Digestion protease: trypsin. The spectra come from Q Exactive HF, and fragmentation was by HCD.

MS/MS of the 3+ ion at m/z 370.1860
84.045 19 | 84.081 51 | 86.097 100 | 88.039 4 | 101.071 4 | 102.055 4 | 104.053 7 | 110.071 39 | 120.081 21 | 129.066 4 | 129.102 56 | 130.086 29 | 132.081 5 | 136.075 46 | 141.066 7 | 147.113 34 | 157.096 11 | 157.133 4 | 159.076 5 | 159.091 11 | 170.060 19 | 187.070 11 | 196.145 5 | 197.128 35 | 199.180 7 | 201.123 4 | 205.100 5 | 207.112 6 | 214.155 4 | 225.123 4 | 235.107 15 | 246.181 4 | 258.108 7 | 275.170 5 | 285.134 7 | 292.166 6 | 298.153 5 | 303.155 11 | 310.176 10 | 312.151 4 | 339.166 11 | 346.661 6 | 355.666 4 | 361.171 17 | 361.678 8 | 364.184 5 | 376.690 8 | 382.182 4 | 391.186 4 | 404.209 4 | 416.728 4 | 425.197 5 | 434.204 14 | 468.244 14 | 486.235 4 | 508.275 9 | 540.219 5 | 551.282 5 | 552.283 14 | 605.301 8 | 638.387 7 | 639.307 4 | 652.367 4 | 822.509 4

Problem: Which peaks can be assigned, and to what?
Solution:
y1 147.113
y2 310.176
y4 468.244
y5 605.301
y5²⁺ 303.155
y6²⁺ 376.690
y7²⁺ 434.204
y1-H2O 129.102
y1-NH3 130.086
y2-H2O 292.166
y7-H2O²⁺ 425.197
b2-NH3 225.123
b3-H2O 339.166
b4-H2O 486.235
b5-H2O²⁺ 312.151
b6-H2O²⁺ 355.666
b7-H2O²⁺ 391.186
a1 101.071
a2 214.155
prec-H2O³⁺ 364.184
internal SA-H2O 141.066
internal SA 159.076
internal AY-CO 207.112
internal AY 235.107
internal FH 285.134
immonium Q-NH3 84.045
immonium K-NH3 84.081
immonium L/I 86.097
immonium D 88.039
immonium H 110.071
immonium F 120.081
immonium Y 136.075

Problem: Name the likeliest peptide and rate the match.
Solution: QLDFHSAYK (0.99)

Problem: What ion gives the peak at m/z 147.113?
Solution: m/z 147.113 corresponds to y1, i.e. the last residue (K), charge 1+.